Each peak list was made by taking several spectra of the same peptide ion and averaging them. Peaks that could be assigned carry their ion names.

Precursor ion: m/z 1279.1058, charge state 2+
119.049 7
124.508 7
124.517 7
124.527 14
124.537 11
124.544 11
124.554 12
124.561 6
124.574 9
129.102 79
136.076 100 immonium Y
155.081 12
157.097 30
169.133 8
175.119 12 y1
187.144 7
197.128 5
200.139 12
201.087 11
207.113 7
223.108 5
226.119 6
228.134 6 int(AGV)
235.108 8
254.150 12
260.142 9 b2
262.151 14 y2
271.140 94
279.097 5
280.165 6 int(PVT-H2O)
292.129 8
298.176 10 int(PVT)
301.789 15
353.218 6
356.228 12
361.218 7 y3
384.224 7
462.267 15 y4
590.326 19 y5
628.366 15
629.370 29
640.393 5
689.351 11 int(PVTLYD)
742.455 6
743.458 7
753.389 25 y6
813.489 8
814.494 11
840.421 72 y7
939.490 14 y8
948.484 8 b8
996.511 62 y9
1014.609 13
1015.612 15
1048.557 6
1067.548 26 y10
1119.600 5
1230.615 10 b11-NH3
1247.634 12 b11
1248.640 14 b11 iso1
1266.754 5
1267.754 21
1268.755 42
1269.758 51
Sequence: MKPVTLYDVAEY(ph)AGVSYQTVSR, moderate, 70% or MKPVTLY(ph)DVAEYAGVSYQTVSR, very low, 15% or MKPVT(ph)LYDVAEYAGVSYQTVSR, very low, 10%
The peaks do not settle the modification site.
Protein match: Lactose operon repressor (lacI, P03023)
Position in protein: 1-22
Species: Escherichia coli

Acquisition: Sample origin: Escherichia coli. The technique used to fragment the peptides was HCD.